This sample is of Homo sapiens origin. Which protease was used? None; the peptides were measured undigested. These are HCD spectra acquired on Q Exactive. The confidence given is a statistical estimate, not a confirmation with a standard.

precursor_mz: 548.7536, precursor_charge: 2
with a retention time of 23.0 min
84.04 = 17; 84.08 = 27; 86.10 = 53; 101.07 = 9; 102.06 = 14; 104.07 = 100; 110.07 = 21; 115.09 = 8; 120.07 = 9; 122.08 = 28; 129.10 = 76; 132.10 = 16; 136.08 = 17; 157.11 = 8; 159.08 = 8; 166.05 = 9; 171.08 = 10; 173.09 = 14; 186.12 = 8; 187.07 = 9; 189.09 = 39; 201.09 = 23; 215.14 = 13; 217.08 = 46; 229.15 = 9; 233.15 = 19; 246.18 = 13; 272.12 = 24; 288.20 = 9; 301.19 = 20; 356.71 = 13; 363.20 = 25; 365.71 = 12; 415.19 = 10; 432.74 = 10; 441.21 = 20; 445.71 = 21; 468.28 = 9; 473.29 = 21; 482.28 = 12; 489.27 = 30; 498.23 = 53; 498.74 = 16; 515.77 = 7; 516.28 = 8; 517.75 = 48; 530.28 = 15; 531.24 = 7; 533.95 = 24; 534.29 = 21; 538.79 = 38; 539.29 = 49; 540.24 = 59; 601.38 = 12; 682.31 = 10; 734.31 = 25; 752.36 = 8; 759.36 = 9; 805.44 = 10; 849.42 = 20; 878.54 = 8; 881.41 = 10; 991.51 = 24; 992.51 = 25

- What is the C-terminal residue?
  Residue: threonine (T).

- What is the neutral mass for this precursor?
  Result 1095.493 Da; calc: (m/z − 1.00728) × 2.

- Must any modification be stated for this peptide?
  No, there is none to report.

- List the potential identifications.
  REEGFDRST
Probability: 0.98
Alternatives: none in contention

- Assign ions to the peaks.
  imm(E-H2O) (84.04), y1-H2O (102.06), y1 (120.07), y2-H2O (189.09), y3 (363.20), b3 (415.19), b7(2+) (445.71), precursor-NH3(2+) (540.24), y6 (682.31), b6 (734.31)

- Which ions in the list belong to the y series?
  y1, y3 and y6.

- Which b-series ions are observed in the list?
  b3, b6 and b7.

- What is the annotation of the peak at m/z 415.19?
  The peak at m/z 415.19 is assigned to b3, which represents the first 3 residues (REE), charge 1+.

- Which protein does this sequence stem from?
  DNA damage-inducible transcript 4 protein (DDIT4, Q9NX09), residues 39 to 47.